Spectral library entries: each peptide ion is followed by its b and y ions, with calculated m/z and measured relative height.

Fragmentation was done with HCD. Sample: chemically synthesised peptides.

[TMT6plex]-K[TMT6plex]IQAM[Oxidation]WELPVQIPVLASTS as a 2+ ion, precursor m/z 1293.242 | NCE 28
  478.25/4 y5
  587.43/2 b1
  674.37/56 y7
  700.51/1 b2
  786.45/2 b9^2+
  787.46/7 y8
  828.57/1 b3
  835.99/11 b10^2+
  900.02/48 b11^2+
  915.51/3 y9
  956.56/100 b12^2+
  1005.09/1 b13^2+
  1046.64/3 b5
  1054.62/18 b14^2+
  1111.16/15 b15^2+
  1111.64/27 y11
  1146.68/15 b16^2+
  1190.20/5 b17^2+
  1224.72/3 y12
  1232.72/2 b6
  1361.77/6 b7
  1474.85/25 b8
  1670.97/2 b10
  1799.03/2 b11
  1912.11/5 b12

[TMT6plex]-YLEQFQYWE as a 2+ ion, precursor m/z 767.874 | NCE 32
  148.06/2 y1
  334.14/19 y2
  393.23/9 b1
  497.20/2 y3
  506.32/19 b2
  635.36/28 b3
  763.42/78 b4
  910.49/43 b5
  1038.55/100 b6
  1201.61/40 b7

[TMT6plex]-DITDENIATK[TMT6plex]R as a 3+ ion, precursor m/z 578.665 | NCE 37
  175.12/50 y1
  317.22/4 y3^2+
  345.20/37 b1
  352.73/5 y4^2+
  409.28/6 y5^2+
  458.28/22 b2
  466.30/24 y6^2+
  530.82/82 y7^2+
  532.38/3 y2
  559.33/18 b3
  588.33/6 y8^2+
  633.42/4 y3
  638.86/17 y9^2+
  674.36/100 b4
  695.40/50 y10^2+
  704.46/19 y4
  780.44/32 b10^2+
  803.40/51 b5
  817.55/4 y5
  917.44/71 b6
  931.59/5 y6
  1030.53/8 b7
  1060.63/7 y7
  1101.56/6 b8
  1175.66/8 y8
  1276.71/9 y9

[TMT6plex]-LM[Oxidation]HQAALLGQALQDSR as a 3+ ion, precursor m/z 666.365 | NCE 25
  175.12/2 y1
  262.15/12 y2
  377.18/3 y3
  378.21/25 b4^2+
  409.21/1 y7^2+
  413.73/39 b5^2+
  449.24/100 b6^2+
  494.26/2 y9^2+
  505.79/75 b7^2+
  550.81/1 y10^2+
  562.33/20 b8^2+
  590.84/11 b9^2+
  618.32/14 y5
  627.35/13 b3
  654.87/13 b10^2+
  689.36/17 y6
  690.39/17 b11^2+
  746.93/2 b12^2+
  755.41/2 b4
  810.96/2 b13^2+
  817.42/10 y7
  826.44/2 b5
  827.92/1 y15^2+
  868.47/4 b14^2+
  874.44/65 y8
  897.48/4 b6
  987.52/28 y9
  1010.57/5 b7
  1100.61/11 y10
  1123.65/2 b8
  1171.64/8 y11
  1180.67/1 b9
  1242.68/6 y12

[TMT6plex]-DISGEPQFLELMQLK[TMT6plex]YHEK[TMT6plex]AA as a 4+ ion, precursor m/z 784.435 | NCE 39
  345.20/15 b1
  392.73/3 y5^2+
  458.28/9 b2
  518.35/9 y3
  545.31/12 b3
  602.33/22 b4
  647.39/10 y4
  652.89/10 y7^2+
  709.43/8 y8^2+
  731.38/100 b5
  773.46/8 y9^2+
  784.45/14 y5
  838.98/18 y10^2+
  895.52/13 y11^2+
  947.51/7 y6
  956.49/30 b7
  960.04/16 y12^2+
  1016.59/8 y13^2+
  1090.12/8 y14^2+
  1103.56/5 b8

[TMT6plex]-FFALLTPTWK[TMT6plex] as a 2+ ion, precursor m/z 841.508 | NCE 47
  376.28/33 y1
  377.24/79 b1
  524.31/81 b2
  562.36/24 y2
  595.34/100 b3
  663.40/9 y3
  708.43/48 b4
  760.46/25 y4
  821.51/11 b5
  861.50/4 y5
  922.56/2 b6
  974.59/1 y6